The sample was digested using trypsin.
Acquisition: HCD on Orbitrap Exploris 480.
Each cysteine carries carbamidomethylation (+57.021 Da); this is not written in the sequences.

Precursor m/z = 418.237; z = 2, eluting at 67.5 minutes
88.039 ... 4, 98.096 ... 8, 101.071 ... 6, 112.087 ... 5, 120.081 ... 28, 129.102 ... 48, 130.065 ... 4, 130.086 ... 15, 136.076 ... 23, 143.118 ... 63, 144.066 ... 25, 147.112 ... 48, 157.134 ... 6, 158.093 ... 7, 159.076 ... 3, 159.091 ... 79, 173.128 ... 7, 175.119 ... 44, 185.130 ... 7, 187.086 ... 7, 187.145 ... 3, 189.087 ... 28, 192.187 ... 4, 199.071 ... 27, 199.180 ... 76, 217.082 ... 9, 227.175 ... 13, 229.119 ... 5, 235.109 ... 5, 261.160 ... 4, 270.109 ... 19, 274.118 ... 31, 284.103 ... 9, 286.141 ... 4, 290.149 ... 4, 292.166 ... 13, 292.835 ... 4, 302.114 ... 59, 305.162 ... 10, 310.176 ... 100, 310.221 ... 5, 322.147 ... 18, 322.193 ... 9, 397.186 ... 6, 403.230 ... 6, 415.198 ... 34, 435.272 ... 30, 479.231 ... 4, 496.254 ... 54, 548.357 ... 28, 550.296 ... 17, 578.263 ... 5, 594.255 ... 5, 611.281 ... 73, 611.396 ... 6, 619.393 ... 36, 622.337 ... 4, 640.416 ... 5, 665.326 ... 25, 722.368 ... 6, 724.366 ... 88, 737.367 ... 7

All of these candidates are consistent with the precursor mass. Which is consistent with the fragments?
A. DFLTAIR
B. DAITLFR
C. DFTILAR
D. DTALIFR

Choice D (DTALIFR). Number of matched b and y ions: 1 for A, 3 for B, 1 for C and 5 for D.

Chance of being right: 0.99
Peak labels:
a1	88.039
immonium R-NH3	112.087
immonium F	120.081
y1-NH3	158.093
y1	175.119
a2	189.087
b2-H2O	199.071
b2	217.082
b3-H2O	270.109
y2-NH3	305.162
y3	435.272
y4	548.357
y5	619.393